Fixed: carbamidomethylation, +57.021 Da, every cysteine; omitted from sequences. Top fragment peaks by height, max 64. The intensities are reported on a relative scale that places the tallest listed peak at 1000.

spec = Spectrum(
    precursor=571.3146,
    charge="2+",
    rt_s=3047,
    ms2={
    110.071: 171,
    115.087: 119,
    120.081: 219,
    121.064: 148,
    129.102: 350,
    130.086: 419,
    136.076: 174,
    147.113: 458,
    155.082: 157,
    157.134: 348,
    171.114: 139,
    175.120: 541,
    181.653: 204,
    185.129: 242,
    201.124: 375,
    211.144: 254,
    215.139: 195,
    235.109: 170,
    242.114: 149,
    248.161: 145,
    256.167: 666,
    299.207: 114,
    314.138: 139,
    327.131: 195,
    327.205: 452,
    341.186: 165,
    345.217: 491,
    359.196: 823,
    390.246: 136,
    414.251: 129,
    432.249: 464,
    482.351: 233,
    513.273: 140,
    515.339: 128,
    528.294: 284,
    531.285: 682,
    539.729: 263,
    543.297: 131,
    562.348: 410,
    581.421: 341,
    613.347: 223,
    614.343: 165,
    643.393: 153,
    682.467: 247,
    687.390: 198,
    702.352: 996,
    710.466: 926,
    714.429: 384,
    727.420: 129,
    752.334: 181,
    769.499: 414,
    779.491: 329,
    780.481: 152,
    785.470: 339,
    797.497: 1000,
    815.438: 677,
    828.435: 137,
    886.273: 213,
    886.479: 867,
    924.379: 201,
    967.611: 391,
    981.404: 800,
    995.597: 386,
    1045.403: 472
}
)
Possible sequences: {"AAIAIGNPDTAK": "90%"}
Modified residues: none
Calculated mass: 1140.6139 Da
Precursor error: +0.7 ppm
Backbone bonds with an ion: 5 of 11
Observed mass: 1140.615 Da
Peak annotations: y(7) = 702.35, y(9) = 886.48, y(5) = 531.29, y(8) = 815.44, b(3) = 256.17, y(1) = 147.11, b(4) = 327.21, y(1)-NH3 = 130.09, y(2)-NH3 = 201.12, y(1)-H2O = 129.10, y(5)-H2O = 513.27, int PDT = 314.14, a(2) = 115.09
Probable co-eluting peptide: RLVIVESPTK, charge 2, m/z 571.35; its peaks: y(3) = 345.22, y(4) = 432.25, b(4) = 482.35, b(5) = 581.42, b(6) = 710.47, b(7) = 797.50, b(9) = 995.60

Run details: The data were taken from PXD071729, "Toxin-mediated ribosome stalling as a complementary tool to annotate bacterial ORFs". Species: Mycobacterium tuberculosis H37Rv. The enzyme used for digestion was trypsin. MS/MS acquired on Orbitrap Eclipse.